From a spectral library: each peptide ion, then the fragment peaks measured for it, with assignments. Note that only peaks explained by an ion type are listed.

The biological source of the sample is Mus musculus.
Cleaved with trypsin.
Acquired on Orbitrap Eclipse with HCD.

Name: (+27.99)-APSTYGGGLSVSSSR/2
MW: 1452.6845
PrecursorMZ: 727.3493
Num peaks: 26
136.075 7 Imm-Y
169.097 3 a2
175.118 7 y1
197.091 16 b2
256.129 4 a3
262.151 4 y2
266.113 21 b3-H2O
284.123 4 b3
367.160 38 b4-H2O
385.169 3 b4
436.214 17 y4
530.225 12 b5-H2O
535.277 8 y5
576.787 5 y12-H2O^2+
605.256 3 b6
622.315 21 y6
677.830 7 y14^2+
718.377 5 y7-NH3
735.397 5 y7
792.420 11 y8
849.441 25 y9
888.461 4 y10-H2O
906.461 100 y10
1069.524 46 y11
1170.574 8 y12
1257.612 8 y13
P(correct): 90%